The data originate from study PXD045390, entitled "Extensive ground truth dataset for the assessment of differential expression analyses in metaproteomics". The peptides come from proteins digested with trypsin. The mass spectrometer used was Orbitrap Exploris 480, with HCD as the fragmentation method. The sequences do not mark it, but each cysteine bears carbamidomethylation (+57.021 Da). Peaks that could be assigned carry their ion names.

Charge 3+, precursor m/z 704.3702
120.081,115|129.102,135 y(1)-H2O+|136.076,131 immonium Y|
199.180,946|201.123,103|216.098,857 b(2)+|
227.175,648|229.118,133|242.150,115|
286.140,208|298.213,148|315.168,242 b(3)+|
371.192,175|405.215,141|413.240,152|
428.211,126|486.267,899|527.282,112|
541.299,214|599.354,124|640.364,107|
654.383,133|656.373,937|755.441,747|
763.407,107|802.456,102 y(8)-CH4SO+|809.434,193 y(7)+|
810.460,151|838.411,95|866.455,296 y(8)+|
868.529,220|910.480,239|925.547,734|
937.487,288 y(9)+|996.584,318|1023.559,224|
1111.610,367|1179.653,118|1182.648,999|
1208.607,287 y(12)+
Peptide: TNVAGIYAIGDVAGPPM[+15.9949]LAHK
Posterior probability: 90%
Alternatives: none
Calculated mass: 2110.0881 Da; Error: +0.3 ppm; Explained intensity: 20%; Bonds covered: 6 of 20
Likely interfering peptide: LIADAGLVGLPNAGK (2+), giving b(2)+ 227.175, b(3)+ 298.213, b(4)+ 413.240, y(5)+ 486.267, b(6)+ 541.299, y(6)+ 599.354, b(7)+ 654.383, y(7)+ 656.373, y(8)+ 755.441, y(9)+ 868.529, y(10)+ 925.547, y(11)+ 996.584, y(12)+ 1111.610, y(13)+ 1182.648